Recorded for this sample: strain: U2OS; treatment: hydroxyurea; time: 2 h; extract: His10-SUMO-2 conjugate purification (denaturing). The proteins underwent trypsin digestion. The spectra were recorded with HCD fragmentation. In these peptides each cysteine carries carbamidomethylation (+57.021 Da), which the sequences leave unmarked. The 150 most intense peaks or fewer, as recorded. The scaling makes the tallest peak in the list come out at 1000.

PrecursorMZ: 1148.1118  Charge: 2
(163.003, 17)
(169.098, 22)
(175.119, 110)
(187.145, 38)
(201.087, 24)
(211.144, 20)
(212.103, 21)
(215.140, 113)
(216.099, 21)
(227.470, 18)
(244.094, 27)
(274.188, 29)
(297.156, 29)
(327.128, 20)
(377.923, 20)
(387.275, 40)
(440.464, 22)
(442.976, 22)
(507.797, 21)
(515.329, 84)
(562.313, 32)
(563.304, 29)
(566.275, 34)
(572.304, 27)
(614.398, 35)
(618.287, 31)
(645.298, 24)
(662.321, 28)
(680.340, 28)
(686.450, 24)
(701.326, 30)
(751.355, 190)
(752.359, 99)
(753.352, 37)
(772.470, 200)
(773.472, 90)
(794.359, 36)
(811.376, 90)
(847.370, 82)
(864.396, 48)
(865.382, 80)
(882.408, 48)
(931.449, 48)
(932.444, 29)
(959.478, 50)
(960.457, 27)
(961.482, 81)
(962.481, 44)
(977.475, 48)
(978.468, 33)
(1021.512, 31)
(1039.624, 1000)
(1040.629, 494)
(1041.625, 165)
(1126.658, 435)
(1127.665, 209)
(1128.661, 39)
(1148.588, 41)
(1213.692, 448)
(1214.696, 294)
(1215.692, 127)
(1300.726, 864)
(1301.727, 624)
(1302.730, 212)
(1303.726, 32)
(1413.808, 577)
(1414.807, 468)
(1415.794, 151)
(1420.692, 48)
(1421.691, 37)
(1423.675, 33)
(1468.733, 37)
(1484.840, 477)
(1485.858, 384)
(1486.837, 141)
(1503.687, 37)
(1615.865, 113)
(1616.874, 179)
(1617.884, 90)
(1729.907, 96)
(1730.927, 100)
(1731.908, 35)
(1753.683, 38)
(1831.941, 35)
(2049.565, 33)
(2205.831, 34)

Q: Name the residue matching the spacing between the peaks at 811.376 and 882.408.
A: Gap of 71.032 observed, consistent with residue mass 71.037 for alanine (A).

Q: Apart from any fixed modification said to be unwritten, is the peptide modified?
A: No, nothing to report.

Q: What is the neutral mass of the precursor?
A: 2294.209 Da, where the mass equals 2 times (m/z − 1.00728).

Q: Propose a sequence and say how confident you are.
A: TLYSTNMALSSSPGISAVQLVR
P(correct): 99%
Not ruled out: none

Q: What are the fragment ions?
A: 1039.624 = y10, 1300.726 = y13, 1301.727 = y13 isotope, 1413.808 = y14, 1040.629 = y10 isotope, 1484.840 = y15, 1414.807 = y14 isotope, 1213.692 = y12, 1126.658 = y11, 1214.696 = y12 isotope, 1302.730 = y13 2nd isotope, 1127.665 = y11 isotope, 772.470 = y7, 1616.874 = y16 isotope, 1041.625 = y10 2nd isotope, 1215.692 = y12 2nd isotope, 1615.865 = y16, 215.140 = b2, 175.119 = y1, 1729.907 = y17, 773.472 = y7 isotope, 811.376 = b7, 1617.884 = y16 2nd isotope, 515.329 = y4, 865.382 = b8-NH3, 882.408 = b8, 977.475 = b9-H2O, 864.396 = b8-H2O, 387.275 = y3, 1128.661 = y11 2nd isotope, 187.145 = a2, 614.398 = y5, 566.275 = b5, 1303.726 = y13 3rd isotope, 274.188 = y2, 662.321 = b6-H2O, 216.099 = TN internal

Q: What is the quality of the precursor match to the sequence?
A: The theoretical value, m/z 1148.1043, yields a relative error of +6.5 ppm.